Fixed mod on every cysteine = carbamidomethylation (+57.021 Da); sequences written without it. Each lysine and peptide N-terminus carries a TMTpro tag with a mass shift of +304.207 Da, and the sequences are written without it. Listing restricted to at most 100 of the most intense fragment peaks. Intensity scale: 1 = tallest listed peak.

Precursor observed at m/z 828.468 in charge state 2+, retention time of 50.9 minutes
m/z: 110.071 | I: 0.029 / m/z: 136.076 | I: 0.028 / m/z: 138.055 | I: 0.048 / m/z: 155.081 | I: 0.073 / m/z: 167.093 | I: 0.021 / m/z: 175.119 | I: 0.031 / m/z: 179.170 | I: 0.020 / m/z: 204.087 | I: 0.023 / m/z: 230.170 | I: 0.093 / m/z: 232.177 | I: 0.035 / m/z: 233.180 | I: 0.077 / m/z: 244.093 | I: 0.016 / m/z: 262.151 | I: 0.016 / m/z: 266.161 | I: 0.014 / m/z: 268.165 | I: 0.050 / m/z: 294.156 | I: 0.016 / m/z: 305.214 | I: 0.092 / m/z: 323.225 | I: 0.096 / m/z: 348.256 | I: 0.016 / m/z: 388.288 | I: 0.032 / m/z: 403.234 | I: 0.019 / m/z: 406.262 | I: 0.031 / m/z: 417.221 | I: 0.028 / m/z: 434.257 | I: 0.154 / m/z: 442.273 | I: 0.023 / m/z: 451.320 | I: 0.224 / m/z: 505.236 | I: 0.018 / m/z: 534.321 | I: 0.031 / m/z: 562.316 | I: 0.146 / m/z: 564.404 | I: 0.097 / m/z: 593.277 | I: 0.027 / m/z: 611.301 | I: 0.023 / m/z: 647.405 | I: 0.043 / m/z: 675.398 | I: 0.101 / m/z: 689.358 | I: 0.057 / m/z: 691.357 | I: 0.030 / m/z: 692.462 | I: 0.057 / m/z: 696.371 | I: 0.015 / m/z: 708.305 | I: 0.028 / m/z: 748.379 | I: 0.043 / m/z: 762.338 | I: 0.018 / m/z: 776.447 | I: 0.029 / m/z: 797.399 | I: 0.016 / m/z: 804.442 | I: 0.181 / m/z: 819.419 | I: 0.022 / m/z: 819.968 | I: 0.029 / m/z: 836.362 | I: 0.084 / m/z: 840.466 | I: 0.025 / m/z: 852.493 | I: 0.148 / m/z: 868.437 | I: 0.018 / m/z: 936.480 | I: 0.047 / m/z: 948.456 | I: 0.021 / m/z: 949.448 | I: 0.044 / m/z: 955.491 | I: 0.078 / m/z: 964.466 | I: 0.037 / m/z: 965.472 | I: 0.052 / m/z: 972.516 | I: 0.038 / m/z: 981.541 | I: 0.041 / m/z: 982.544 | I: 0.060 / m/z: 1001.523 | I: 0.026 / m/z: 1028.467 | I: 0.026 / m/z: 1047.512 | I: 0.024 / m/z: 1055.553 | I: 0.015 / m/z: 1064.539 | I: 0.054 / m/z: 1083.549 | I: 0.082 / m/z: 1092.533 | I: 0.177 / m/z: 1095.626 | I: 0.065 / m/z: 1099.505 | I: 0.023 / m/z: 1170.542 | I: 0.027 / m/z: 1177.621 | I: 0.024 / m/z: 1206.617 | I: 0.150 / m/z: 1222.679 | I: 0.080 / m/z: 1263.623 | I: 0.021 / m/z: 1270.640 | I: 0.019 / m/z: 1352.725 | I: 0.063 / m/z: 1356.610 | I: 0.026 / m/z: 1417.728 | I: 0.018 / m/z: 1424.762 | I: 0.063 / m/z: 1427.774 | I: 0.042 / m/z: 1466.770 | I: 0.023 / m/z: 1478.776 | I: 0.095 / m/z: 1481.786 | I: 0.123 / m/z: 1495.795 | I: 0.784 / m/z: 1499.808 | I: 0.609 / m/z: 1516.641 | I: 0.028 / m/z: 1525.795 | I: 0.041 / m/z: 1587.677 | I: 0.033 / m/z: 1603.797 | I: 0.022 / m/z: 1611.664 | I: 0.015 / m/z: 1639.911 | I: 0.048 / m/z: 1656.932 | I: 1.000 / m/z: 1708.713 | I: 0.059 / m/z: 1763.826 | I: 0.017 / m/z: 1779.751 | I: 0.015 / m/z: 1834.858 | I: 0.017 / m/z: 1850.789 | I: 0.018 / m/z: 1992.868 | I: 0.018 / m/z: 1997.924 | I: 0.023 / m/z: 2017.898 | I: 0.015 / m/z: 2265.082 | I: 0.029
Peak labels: y1 +K 451.320, y2 +L 564.404, y3 +Q 692.462, y4 +C 852.493, y5 +E 981.541, y7 +QL 1222.679, b1 +E 434.257, b2 +Q 562.316, b3 +L 675.398, b4 +E 804.442, b5 +C 964.466, b6 +Q 1092.533, a1 406.262, a2 534.321, a3 647.405, a4 776.447, a5 936.480, a6 1064.539, tag ion 305.214
Best match: EQLECQLK (99%)
Mods: only the fixed ones
Chemical formula: C59[13C]14H124N14[15N]4O22S
Calculated monoisotopic mass: 1654.9209 Da
Cleavages seen: 7 of 7
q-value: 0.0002
Observed mass: 1654.921 Da
Order not shown by the fragments: none

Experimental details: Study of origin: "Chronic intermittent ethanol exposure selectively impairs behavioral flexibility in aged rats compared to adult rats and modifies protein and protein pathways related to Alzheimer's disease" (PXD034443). The biological source of the sample is Rattus norvegicus. The digestion used trypsin. Acquired on Q Exactive HF.